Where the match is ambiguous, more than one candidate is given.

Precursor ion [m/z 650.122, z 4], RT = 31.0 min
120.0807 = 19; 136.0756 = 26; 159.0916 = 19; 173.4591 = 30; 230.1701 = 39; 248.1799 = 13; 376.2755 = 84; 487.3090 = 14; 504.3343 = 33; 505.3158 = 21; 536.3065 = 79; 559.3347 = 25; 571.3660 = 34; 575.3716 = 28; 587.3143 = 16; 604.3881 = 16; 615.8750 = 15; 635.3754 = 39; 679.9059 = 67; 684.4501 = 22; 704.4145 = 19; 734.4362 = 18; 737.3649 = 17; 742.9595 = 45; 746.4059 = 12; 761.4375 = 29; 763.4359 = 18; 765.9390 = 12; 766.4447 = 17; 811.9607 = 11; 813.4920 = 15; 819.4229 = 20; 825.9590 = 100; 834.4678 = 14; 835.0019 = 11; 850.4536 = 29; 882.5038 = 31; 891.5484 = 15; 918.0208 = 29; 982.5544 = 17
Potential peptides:
1. [TMT6plex]-NSTIK[TMT6plex]DLQYELAQVC[Carbamidomethyl]K[TMT6plex] - firm, 99%
Mods: a TMT 6/10/11-plex tag on the N-terminus, a TMT 6/10/11-plex tag on K5, carbamidomethylation on C15 and a TMT 6/10/11-plex tag on K16
Theoretical neutral mass: 2596.4503 Da
Cleavages seen: 10 of 15
From protein: Dynein regulatory complex subunit 4 (GAS8, O95995)
Position in protein: 414-429
Species: Homo sapiens
Measured neutral mass: 2596.459 Da
Stretches of unproven order: N1-D6
Fragment assignments:
136.0756: imm Y
230.1701: tag ion
376.2755: y1
536.3065: y2
559.3347: b6++
615.8750: b7++
635.3754: y3
679.9059: b8++
746.4059: y4-NH3
761.4375: b9++
763.4359: y4
825.9590: b10++
834.4678: y5
882.5038: b11++
918.0208: b12++

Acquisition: The sample under study is from Homo sapiens. Recorded for this sample: material: sperm from semen; clinical group: normal. The sample was digested using trypsin. Acquired on Orbitrap Fusion with HCD.